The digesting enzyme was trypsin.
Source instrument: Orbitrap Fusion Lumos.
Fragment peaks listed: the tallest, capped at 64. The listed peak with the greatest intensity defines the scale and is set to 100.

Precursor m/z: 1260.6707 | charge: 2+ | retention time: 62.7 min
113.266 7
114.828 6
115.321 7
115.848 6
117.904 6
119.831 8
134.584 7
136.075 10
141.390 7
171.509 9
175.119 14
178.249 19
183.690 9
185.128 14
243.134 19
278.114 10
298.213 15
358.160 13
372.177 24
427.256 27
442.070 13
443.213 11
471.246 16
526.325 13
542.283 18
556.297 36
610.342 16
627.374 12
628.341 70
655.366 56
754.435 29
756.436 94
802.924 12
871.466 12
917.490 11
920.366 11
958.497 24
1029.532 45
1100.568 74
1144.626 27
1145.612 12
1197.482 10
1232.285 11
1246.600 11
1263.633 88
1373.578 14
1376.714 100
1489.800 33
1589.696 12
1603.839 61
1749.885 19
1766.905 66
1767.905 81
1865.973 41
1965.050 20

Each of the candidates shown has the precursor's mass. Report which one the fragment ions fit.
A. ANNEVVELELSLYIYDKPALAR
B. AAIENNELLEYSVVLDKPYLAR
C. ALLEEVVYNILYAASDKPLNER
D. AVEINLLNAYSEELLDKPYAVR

(C)

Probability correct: 99%
Fragment matches:
136.08	immonium Y
175.12	y1
185.13	b2
243.13	internal-LE
278.11	internal-YN
298.21	b3
358.16	internal-EEV
372.18	internal-LEE
427.26	b4
471.25	internal-LEEV
556.30	b5
627.37	a6
628.34	y5
655.37	b6
754.44	b7
756.44	y6
871.47	y7
917.49	b8
958.50	y8
1029.53	y9
1100.57	y10
1144.63	b10
1246.60	y11-NH3
1263.63	y11
1376.71	y12
1489.80	y13
1603.84	y14
1749.89	y15-NH3
1766.91	y15
1767.91	y15 isotope
1865.97	y16
1965.05	y17